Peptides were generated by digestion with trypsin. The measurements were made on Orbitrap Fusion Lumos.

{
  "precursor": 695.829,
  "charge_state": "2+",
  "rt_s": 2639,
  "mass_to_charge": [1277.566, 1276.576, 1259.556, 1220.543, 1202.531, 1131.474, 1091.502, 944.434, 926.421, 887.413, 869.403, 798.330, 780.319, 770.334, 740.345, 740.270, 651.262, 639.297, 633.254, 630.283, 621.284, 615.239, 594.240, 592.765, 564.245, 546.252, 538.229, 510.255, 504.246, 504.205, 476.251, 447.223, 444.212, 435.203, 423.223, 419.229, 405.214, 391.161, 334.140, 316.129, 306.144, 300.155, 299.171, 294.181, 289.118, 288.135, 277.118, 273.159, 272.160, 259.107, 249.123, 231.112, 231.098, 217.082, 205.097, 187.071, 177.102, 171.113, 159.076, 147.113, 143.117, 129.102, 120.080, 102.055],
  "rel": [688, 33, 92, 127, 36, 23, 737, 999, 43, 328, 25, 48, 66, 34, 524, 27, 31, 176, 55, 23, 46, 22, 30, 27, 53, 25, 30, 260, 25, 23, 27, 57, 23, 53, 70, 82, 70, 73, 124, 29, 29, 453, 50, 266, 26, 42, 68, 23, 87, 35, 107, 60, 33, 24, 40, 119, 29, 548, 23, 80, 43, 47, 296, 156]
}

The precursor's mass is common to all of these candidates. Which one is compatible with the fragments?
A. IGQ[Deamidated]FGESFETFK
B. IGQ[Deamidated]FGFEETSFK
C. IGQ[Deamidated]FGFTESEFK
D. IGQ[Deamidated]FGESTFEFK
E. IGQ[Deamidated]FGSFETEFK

(C)
Tally of matched b and y ions: 14 for A, 15 for B, 17 for C, 15 for D and 15 for E.

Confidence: 99%
Explained peaks:
102.055 → E immonium
120.080 → F immonium
129.102 → y1-H2O+
143.117 → a2+
147.113 → y1+
159.076 → internal-GQ[Deamidated]-CO
171.113 → b2+
177.102 → internal-FG-CO
187.071 → internal-GQ[Deamidated]
205.097 → internal-FG
217.082 → internal-ES
231.098 → internal-TE
231.112 → internal-FT-H2O
249.123 → internal-FT
272.160 → a3+
277.118 → internal-Q[Deamidated]F
288.135 → internal-GFT-H2O
294.181 → y2+
300.155 → b3+
306.144 → internal-GFT
334.140 → internal-GQ[Deamidated]F
391.161 → internal-GQ[Deamidated]FG
405.214 → y3-H2O+
419.229 → a4+
423.223 → y3+
435.203 → y7-H2O++
444.212 → y7++
447.223 → b4+
476.251 → a5+
504.246 → b5+
510.255 → y4+
546.252 → y9++
621.284 → y5-H2O+
630.283 → y11-H2O++
639.297 → y5+
740.345 → y6+
869.403 → y7-H2O+
887.413 → y7+
926.421 → y8-H2O+
944.434 → y8+
1091.502 → y9+
1202.531 → y10-H2O+
1220.543 → y10+
1259.556 → y11-H2O+
1277.566 → y11+